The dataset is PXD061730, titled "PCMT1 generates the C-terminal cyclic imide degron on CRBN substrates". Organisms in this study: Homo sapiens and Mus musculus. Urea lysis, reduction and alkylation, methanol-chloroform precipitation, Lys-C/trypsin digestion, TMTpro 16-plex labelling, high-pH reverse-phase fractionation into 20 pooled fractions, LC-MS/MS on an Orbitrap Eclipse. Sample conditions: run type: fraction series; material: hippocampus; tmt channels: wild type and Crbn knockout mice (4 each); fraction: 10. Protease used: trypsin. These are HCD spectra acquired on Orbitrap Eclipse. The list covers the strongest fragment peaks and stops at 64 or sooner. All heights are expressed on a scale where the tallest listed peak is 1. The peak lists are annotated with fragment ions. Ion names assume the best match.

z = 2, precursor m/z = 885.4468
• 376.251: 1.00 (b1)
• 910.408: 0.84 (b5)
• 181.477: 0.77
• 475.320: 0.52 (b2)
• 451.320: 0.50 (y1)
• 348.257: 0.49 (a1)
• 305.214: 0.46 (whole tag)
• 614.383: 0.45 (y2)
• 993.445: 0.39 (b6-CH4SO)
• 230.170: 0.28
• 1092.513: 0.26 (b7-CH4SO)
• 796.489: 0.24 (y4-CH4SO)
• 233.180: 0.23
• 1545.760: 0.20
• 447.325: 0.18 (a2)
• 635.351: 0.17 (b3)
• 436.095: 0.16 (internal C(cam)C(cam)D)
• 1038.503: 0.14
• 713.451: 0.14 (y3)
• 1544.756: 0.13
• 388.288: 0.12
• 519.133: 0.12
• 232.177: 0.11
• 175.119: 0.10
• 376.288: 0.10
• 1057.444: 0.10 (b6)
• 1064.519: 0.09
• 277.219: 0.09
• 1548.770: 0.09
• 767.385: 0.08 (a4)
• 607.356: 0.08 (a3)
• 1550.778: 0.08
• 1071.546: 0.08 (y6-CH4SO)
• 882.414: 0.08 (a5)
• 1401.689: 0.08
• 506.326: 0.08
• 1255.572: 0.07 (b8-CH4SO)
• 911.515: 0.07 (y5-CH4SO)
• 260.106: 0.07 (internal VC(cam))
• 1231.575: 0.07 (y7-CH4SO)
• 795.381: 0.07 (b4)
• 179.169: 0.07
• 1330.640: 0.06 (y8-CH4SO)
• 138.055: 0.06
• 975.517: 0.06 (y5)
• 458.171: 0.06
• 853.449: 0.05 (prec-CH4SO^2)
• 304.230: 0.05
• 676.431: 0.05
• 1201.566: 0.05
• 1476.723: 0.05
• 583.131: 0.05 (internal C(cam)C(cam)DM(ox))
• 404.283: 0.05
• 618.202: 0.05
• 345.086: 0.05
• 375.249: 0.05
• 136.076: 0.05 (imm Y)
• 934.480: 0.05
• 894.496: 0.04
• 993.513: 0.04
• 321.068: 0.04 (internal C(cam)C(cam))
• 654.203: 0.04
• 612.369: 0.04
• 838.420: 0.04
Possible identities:
1. (tmtpro)-AVC(cam)C(cam)DM(ox)VYK(tmtpro) [confident, 99%]
Elemental formula: C63[13C]14H126N14[15N]4O22S3
Theoretical neutral mass: 1768.8807 Da
Precursor mass error: -1.0 ppm
Share of listed intensity explained: 65%
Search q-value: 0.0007
Protein: Protein piccolo (Pclo, Q9QYX7)
Protein positions: 2867-2875
Organism: Mus musculus
Order taken from the database: none